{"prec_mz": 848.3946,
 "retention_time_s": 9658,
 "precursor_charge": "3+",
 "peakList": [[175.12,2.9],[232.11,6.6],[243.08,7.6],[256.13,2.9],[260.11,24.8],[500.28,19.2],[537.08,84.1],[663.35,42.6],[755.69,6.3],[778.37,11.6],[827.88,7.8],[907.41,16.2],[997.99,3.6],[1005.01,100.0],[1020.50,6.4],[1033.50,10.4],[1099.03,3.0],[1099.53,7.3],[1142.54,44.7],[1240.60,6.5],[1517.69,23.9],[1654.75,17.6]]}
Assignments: 175.12 = y1 +R, 500.28 = y4 +PVE, 663.35 = y5 +Y, 778.37 = y6 +D, 907.41 = y7 +E, 1020.50 = y8 +L, 1517.69 = y13, 1654.75 = y14 +H, 827.88 = y14 2+, 997.99 = y17 2+ +IQV, 1033.50 = y18 2+ +A, 1099.03 = y19 2+ +M, 1142.54 = y20 2+ +S, 260.11 = b2 +VC(cam), 232.11 = a2, 1099.53 = y19 2+ M+1
ID: VC(cam)SMAIQVHGGYGYLEDYPVER
Match probability: 99%
Calculated monoisotopic mass: 2542.1621 Da; Share of listed intensity explained: 55%; Bonds covered: 12 of 21; Organism: Pseudomonas putida; Measured neutral mass: 2542.162 Da

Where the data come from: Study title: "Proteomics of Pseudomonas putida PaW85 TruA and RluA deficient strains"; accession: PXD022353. Organism of origin: Pseudomonas putida KT2440. Sample details: strain: PaW85 (KT2440 isogenic); material: whole cells; genotype: wild type; medium: M9 glucose + casamino acids; time: mid-log phase. The digest was prepared with trypsin. These spectra were measured on LTQ Orbitrap XL.